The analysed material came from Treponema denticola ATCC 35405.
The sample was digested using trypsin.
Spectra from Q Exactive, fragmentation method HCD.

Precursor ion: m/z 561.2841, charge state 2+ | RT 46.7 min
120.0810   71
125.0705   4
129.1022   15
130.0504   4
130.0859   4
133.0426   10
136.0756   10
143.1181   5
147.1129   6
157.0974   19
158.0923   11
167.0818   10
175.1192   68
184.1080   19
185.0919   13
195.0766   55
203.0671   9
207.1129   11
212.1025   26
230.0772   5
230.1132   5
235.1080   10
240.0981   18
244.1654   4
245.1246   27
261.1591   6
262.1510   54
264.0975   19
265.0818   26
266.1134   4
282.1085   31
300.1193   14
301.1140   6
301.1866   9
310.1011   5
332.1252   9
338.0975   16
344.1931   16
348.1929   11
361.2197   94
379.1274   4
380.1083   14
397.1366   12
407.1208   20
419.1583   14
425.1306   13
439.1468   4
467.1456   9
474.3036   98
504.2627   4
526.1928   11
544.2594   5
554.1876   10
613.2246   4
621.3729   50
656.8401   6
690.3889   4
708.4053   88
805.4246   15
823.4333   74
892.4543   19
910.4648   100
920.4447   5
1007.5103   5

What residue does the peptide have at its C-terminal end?
Arginine, symbol R.

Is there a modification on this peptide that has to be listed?
No modification to report.

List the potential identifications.
NPSDSFIVSR
Confidence: confident

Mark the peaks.
910.4648 is y8 | 474.3036 is y4 | 361.2197 is y3 | 708.4053 is y6 | 823.4333 is y7 | 120.0810 is imm(F) | 175.1192 is y1 | 195.0766 is b2-NH3 | 262.1510 is y2 | 621.3729 is y5 | 282.1085 is b3-NH3 | 245.1246 is y2-NH3 | 212.1025 is b2 | 892.4543 is y8-H2O | 157.0974 is internal PS-CO | 184.1080 is a2 | 344.1931 is y3-NH3 | 805.4246 is y7-H2O | 300.1193 is internal PSD | 185.0919 is internal PS | 397.1366 is b4-NH3 | 348.1929 is internal SFI | 158.0923 is y1-NH3 | 207.1129 is internal SF-CO | 235.1080 is internal SF | 167.0818 is internal PS-H2O | 203.0671 is internal SD | 261.1591 is internal FI | 1007.5103 is y9 | 690.3889 is y6-H2O | 504.2627 is y9^2

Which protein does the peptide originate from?
Large ribosomal subunit protein uL2 (rplB, Q73PM9), residues 262 to 271.

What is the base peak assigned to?
The ion y8 gives the peak at m/z 910.4648; it corresponds to the last 8 residues (SDSFIVSR), charge 1+.

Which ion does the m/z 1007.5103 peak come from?
m/z 1007.5103 is due to y9, that is, the last 9 residues (PSDSFIVSR), charge 1+.

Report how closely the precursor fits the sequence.
Calculated m/z: 561.2829; error: +2.1 ppm.